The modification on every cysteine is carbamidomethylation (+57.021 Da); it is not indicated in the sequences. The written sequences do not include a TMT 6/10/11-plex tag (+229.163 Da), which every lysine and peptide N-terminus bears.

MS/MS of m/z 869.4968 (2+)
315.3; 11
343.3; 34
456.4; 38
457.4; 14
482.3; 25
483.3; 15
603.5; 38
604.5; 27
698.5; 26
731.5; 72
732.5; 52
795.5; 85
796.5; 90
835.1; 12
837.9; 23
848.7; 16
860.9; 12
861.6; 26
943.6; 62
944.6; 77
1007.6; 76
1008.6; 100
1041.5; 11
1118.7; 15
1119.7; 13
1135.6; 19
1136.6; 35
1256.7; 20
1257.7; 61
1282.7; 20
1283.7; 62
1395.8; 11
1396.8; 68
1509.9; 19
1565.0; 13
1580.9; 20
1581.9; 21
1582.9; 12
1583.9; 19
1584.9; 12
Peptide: LLFQPDQNAPPIR
Confidence: high, 99%
Monoisotopic mass: 1736.9776 Da
Precursor mass error: +0.8 ppm
Explained intensity: 42%
Backbone bonds with an ion: 6 of 12
Precursor neutral mass: 1736.979 Da
Residues whose order the peaks leave open: P5-D6, Q7-A9, P10-R13
Ion assignments:
315.3,a1
343.3,b1
456.4,b2
457.4,b2 isotope
482.3,y4
603.5,b3
698.5,y12++
731.5,b4
795.5,y7
943.6,b6
1007.6,y9
1118.7,y10-NH3
1119.7,y10-NH3 isotope
1135.6,y10
1256.7,b9
1282.7,y11
1395.8,y12

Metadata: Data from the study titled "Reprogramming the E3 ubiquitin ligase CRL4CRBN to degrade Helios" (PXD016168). Sample source (organism): Homo sapiens. Sample details: run type: fraction series; strain: Jurkat; material: cells; health: T-cell acute lymphoblastic leukemia cell line; time: 4 hours; tmt channels: vehicle (DMSO) x3, ALV1 1 µM, ALV2 1 µM; fraction: 10. The sample was digested using trypsin. The fragmentation method was CID, and the measurements were made on Orbitrap Fusion Lumos. Fragment tolerance: 0.5 m/z.